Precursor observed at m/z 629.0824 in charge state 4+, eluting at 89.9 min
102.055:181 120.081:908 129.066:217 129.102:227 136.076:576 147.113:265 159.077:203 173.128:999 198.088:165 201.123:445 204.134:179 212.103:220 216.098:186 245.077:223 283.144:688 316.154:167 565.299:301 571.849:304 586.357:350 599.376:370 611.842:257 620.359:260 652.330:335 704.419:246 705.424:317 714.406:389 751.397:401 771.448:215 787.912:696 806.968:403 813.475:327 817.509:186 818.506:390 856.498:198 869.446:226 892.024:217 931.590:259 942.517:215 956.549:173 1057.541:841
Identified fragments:
mz,ion
147.113,y1
204.134,y2
586.357,y6
771.448,y15²⁺
806.968,y16²⁺
856.498,y17²⁺
892.024,y18²⁺
956.549,y19²⁺
129.066,b2
216.098,b3
129.102,y1-H2O
198.088,b3-H2O
102.055,Imm-E
Top candidate: AGSAEDAEAVATALKDGKEIPTAIGK
ID confidence: very likely, 90%
Calculated mass: 2512.3021 Da
Intensity explained: 22%
Bonds covered: 10 of 25
Observed mass: 2512.300 Da

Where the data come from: Enzymatic digestion was performed using trypsin. The fragmentation method was HCD, and the measurements were made on Orbitrap Exploris 480.